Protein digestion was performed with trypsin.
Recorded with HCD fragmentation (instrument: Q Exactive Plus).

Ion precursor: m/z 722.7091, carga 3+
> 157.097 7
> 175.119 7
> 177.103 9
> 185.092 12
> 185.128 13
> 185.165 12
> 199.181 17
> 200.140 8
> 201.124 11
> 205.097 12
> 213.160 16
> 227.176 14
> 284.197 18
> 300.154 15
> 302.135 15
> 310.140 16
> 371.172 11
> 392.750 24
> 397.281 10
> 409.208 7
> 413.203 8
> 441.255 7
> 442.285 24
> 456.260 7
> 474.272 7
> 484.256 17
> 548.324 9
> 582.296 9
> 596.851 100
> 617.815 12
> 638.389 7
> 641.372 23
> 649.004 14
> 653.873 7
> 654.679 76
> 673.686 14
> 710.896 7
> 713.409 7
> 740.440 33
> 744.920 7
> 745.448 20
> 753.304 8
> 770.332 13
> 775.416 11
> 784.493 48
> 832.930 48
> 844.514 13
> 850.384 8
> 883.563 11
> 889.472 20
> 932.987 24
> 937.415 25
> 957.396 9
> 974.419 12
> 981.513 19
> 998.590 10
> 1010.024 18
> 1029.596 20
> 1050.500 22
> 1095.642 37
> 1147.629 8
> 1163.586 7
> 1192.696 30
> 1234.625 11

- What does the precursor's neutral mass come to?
  First m/z − 1.00728, then × 3: 2165.105 Da.

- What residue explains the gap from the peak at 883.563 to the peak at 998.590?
  The gap amounts to 115.027; the matching residue is aspartate (D) at residue mass 115.027.

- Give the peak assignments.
  784.493 = y7, 392.750 = y7++, 883.563 = y8 +V, 442.285 = y8++, 998.590 = y9 +D, 1095.642 = y10 +P, 548.324 = y10++, 1192.696 = y11 +P, 596.851 = y11++, 653.873 = y12++ +N, 710.896 = y13++ +N, 775.416 = y14++ +E, 832.930 = y15++ +D, 889.472 = y16++ +I, 932.987 = y17++ +S, 981.513 = y18++ +P, 654.679 = y18+++, 1010.024 = y19++ +G, 673.686 = y19+++, 205.097 = b2 +FG, 974.419 = b9, 371.172 = b4-H2O, 484.256 = b5-H2O, 957.396 = b9-NH3, 177.103 = a2, 157.097 = PS-CO internal, 185.092 = PS internal, 201.124 = SI internal, 300.154 = EAV internal, 310.140 = PPD internal, 409.208 = PPDV internal, 413.203 = PSID internal, 638.389 = PIKEAV internal

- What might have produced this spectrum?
  FGPSIDENNPPDVPIKEAVK (prob. 0.99)